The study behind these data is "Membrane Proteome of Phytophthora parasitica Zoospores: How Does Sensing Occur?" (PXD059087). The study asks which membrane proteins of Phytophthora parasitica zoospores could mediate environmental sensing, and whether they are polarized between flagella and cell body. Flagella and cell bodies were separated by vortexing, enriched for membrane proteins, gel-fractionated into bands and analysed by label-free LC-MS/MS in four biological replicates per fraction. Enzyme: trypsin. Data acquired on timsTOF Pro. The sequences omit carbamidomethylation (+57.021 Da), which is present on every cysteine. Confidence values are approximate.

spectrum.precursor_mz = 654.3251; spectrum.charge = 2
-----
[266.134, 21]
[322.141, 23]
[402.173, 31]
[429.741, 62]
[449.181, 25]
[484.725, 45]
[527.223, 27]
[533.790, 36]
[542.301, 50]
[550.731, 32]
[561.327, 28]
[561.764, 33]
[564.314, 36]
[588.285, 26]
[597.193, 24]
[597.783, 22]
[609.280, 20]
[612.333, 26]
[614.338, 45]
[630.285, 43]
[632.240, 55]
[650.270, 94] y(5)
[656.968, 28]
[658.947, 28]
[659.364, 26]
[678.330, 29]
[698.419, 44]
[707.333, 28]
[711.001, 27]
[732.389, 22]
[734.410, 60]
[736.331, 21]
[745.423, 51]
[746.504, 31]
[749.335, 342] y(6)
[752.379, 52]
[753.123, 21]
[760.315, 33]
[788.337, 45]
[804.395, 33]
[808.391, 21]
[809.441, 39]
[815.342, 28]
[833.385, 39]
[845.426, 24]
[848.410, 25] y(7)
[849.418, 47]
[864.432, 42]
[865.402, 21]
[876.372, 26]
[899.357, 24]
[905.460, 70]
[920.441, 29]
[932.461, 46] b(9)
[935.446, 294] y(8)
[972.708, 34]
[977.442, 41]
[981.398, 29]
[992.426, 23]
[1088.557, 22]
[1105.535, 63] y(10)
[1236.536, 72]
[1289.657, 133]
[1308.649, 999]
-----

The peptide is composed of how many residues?
It contains 12 residues.

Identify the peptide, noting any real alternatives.
TTGISVVNCSNR
Confidence: very high, 99%

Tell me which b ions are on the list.
b9.

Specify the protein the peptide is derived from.
Organic cation/carnitine transporter 7 (AM587_10017564, A0A0W8D6N2), residues 453 to 464; number of other genes with the same peptide: 3.

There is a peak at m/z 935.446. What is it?
The ion observed at m/z 935.446 is y(8). It represents the last 8 residues (SVVNCSNR), charge 1+.